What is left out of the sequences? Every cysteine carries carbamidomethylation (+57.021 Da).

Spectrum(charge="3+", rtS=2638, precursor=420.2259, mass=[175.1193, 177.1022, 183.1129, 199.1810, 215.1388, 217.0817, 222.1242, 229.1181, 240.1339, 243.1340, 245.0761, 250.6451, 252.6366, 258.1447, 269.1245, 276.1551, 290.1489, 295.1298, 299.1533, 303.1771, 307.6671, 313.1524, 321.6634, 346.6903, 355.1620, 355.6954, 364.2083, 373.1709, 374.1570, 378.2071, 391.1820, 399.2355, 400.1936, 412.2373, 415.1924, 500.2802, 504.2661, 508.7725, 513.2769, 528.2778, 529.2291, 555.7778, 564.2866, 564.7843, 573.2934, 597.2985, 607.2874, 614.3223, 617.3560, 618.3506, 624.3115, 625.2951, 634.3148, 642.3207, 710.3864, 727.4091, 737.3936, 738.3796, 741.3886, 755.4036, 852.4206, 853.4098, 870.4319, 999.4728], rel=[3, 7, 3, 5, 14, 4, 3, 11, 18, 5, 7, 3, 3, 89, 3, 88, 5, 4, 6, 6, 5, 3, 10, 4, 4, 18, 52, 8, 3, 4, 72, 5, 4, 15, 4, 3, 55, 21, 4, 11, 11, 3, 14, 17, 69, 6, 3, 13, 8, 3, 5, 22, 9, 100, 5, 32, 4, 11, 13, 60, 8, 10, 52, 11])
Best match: LERENLIDEK
Probability: 99%
Modifications: none
Theoretical neutral mass: 1257.6565 Da
Share of listed intensity explained: 72%
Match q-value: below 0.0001
Source protein: Phosphoenolpyruvate synthase (ppsA, O67899)
Location: 552-561
Protein's organism: Aquifex aeolicus
Neutral mass: 1257.656 Da
Ions assigned: 642.3207 b5; 258.1447 y2-H2O; 276.1551 y2; 391.1820 y3; 573.2934 y9 2+; 755.4036 b6; 504.2661 y4; 727.4091 a6; 625.2951 b5-NH3; 508.7725 y8 2+; 564.7843 y9-NH3 2+; 215.1388 a2; 564.2866 y9-H2O 2+; 614.3223 a5; 528.2778 b4; 738.3796 b6-NH3; 229.1181 int(ID); 321.6634 b5 2+; 617.3560 y5; 373.1709 y3-H2O; 245.0761 int(DE); 243.1340 b2; 624.3115 b5-H2O; 399.2355 b3; 415.1924 int(ERE); 378.2071 b6 2+; 737.3936 b6-H2O; 400.1936 int(REN); 513.2769 int(RENL); 217.0817 int(DE-CO); 500.2802 a4; 313.1524 b5-NH3 2+; 374.1570 y3-NH3; 252.6366 y4 2+

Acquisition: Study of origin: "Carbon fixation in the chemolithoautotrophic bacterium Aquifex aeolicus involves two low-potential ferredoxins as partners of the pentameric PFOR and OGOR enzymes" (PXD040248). Biological source: Aquifex aeolicus. Sample details: strain: VF5; material: cells; medium: SME mineral medium with H2/CO2 and thiosulfate; time: late exponential phase; extract: soluble fraction. The enzyme used for digestion was trypsin. MS2 spectra: HCD, acquired on Q Exactive.